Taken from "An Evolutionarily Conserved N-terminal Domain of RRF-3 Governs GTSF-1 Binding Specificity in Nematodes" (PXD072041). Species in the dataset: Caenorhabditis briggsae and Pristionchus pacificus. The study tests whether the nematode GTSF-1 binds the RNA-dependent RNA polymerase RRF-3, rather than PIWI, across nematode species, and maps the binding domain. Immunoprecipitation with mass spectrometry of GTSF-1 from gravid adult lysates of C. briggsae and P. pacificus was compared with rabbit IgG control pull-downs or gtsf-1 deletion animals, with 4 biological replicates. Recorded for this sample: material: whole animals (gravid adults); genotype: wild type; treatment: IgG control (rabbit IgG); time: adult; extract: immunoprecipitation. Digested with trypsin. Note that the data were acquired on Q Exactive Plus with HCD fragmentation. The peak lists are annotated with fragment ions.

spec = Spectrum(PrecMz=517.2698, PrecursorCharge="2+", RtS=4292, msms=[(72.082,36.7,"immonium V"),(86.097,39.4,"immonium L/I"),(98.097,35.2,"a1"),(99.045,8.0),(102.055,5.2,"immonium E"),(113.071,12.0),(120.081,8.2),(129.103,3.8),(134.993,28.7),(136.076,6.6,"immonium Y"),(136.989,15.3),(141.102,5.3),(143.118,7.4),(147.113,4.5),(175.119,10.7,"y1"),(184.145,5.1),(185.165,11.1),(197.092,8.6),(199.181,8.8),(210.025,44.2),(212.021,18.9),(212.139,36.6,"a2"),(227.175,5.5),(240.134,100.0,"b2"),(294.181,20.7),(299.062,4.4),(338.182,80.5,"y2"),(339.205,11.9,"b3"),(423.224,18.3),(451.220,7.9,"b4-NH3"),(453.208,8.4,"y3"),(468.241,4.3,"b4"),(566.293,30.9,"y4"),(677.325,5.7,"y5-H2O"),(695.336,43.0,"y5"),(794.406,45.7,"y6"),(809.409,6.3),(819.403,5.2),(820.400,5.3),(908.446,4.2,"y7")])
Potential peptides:
1. [+26.0157]-VNVELDYR: 0.90
Mods: an acetaldehyde adduct on the N-terminus
Calculated monoisotopic mass: 1032.5240 Da
Precursor error: +1.0 ppm
Intensity explained: 67%
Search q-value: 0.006
Protein: Basement membrane-specific heparan sulfate proteoglycan core protein (WBGene00099475, A0A8R1YA67)
Position in protein: 1656-1663
Species: Pristionchus pacificus
Precursor neutral mass: 1032.525 Da